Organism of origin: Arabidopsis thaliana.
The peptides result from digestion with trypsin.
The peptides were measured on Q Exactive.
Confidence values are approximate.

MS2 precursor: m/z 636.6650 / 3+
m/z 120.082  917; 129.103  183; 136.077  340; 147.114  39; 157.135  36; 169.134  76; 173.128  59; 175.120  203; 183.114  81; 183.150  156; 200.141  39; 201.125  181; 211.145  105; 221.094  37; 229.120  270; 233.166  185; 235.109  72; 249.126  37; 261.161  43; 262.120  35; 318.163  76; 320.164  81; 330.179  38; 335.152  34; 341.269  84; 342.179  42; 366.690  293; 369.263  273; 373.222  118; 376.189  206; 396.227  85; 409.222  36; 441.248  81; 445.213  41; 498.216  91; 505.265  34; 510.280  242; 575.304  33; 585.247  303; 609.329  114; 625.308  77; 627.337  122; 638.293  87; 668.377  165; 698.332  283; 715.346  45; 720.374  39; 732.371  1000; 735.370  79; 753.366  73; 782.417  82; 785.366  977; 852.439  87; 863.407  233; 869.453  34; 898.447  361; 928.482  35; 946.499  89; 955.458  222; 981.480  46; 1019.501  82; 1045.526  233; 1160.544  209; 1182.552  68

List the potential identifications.
#1 AGVNVSVVYGVMPPEAYR (confidence 99%)

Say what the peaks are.
175.120 y1 +R; 409.222 y3 +AY; 318.163 y5^2 +PE; 732.371 y6 +P; 366.690 y6^2; 863.407 y7 +M; 1019.501 y9 +GV; 342.179 b4; 441.248 b5 +V; 946.499 b10; 715.346 y6-NH3; 200.141 a3; 320.164 int(VYG); 136.077 Imm-Y

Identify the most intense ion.
You are looking at y6 at m/z 732.371, which corresponds to the last 6 residues (PPEAYR), charge 1+.

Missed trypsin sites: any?
Missed cleavages: none.

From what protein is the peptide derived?
Coproporphyrinogen-III oxidase 1, chloroplastic (CPX1, Q9LR75), residues 135 to 152; number of other genes with the same peptide: 1.